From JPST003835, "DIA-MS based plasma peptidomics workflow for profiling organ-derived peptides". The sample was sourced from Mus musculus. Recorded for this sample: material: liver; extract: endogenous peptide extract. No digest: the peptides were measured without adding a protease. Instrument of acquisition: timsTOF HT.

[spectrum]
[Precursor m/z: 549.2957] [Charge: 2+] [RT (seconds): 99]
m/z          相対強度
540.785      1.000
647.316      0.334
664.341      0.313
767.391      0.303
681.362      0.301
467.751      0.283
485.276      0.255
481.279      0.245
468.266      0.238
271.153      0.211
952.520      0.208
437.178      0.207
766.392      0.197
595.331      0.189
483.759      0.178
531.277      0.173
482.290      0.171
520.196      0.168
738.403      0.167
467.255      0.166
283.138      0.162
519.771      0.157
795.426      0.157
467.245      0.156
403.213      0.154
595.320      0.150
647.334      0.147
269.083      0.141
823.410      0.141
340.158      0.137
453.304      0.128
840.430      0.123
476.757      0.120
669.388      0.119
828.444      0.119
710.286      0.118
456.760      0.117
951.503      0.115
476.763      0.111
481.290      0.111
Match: NRPINGNGKQ (99%)
Monoisotopic mass: 1096.5738 Da
Mass error: +2.8 ppm
Share of listed intensity explained: 38%
Bonds covered: 6 of 9
Neutral mass: 1096.577 Da
Stretches of unproven order: N1-R2, P3-I4, G6-N7
Peak labels: 271.153 b(2), 403.213 b(8)-18(2+), 467.255 b(9)-18(2+), 467.751 b(9)-17(2+), 481.290 b(4), 483.759 y(9)-17(2+), 540.785 parent-17(2+), 595.331 b(5), 738.403 a(7), 766.392 b(7), 795.426 a(8), 823.410 b(8), 951.503 b(9)